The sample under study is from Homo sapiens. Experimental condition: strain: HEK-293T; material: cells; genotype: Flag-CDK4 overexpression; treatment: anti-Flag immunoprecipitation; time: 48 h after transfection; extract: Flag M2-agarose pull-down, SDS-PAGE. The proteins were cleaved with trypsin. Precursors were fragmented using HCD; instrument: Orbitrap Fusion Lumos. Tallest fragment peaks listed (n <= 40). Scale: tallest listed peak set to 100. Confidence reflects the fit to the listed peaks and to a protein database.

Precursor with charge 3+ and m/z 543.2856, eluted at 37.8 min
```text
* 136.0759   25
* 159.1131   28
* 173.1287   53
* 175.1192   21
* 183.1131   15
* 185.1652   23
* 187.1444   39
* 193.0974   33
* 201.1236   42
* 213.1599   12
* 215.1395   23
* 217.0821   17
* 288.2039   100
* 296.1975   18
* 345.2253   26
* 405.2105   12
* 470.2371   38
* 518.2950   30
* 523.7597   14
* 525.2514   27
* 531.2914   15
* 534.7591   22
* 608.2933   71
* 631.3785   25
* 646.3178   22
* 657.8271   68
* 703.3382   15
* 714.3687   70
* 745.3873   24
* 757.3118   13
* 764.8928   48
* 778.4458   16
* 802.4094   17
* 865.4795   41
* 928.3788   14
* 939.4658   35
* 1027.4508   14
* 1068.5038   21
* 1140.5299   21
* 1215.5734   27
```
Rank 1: VTLVFEH(cam)VDQDLR
Match probability: 40%
Other candidates: VTLVFEHVD(cam)QDLR [30%]; another sequence or form [30%]
Interpreted peaks (best match): a2 173.1287 | y1 175.1192 | b2-18 183.1131 | internal-LV-28 185.1652 | internal-TL-28 187.1444 | b2 201.1236 | internal-LV 213.1599 | internal-TL 215.1395 | y2 288.2039 | b3-18 296.1975 | y7(2+) 470.2371 | y4 531.2914 | y8(2+) 534.7591 | y9(2+) 608.2933 | y5 646.3178 | y10(2+) 657.8271 | y11(2+) 714.3687 | y6 745.3873 | y12(2+) 764.8928 | y7 939.4658 | y8 1068.5038 | y9 1215.5734